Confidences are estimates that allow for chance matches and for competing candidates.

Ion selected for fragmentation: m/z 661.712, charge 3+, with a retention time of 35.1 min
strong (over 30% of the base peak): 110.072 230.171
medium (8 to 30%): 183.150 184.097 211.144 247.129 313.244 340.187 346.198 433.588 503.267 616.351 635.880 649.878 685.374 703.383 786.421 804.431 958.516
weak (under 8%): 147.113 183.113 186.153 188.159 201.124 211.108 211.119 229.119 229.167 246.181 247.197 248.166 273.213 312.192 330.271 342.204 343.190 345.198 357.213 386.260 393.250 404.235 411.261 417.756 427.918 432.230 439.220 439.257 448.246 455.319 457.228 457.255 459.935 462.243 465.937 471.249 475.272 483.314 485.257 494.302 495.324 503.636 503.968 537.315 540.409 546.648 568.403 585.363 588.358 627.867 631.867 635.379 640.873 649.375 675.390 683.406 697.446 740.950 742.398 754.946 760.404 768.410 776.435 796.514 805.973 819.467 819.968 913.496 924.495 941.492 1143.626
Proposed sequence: (+229.16)-DSALSTHK(+100.02)PIEVK(+229.16) [90%]
Elemental formula: C82[13C]8H149N19[15N]2O28
Explained intensity: 51%
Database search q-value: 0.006
Precursor neutral mass: 1982.114 Da
Order not shown by the fragments: K8-K13
Peaks accounted for: {"110.07": "imm(H)", "230.17": "tag ion", "340.19": "internal PIE", "342.20": "internal IEV", "345.20": "b1+", "404.24": "a2+", "432.23": "b2+", "439.26": "internal K(+100.02)PI", "462.24": "b7-H2O++", "471.25": "b7++", "475.27": "a3+", "485.26": "b3-H2O+", "503.27": "b3+", "588.36": "a4+", "616.35": "b4+", "631.87": "y8-H2O++", "640.87": "y8++", "675.39": "y9-H2O++", "685.37": "b5-H2O+", "703.38": "b5+", "776.44": "a6+", "786.42": "b6-H2O+", "796.51": "y5-H2O+", "804.43": "b6+", "819.97": "y12++", "913.50": "a7+", "941.49": "b7+"}

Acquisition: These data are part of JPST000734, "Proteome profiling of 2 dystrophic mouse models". Derived from Mus musculus. Recorded for this sample: strain: C57BL/6 background; material: tibialis anterior muscle; health: mixed: healthy and Duchenne muscular dystrophy models; time: 80 weeks of age; multiplexed genotypes: wild type, mdx, mdx52 (3 mice each); fraction: IEF fraction 64. The sample was digested using trypsin. Measured on Q Exactive (HCD).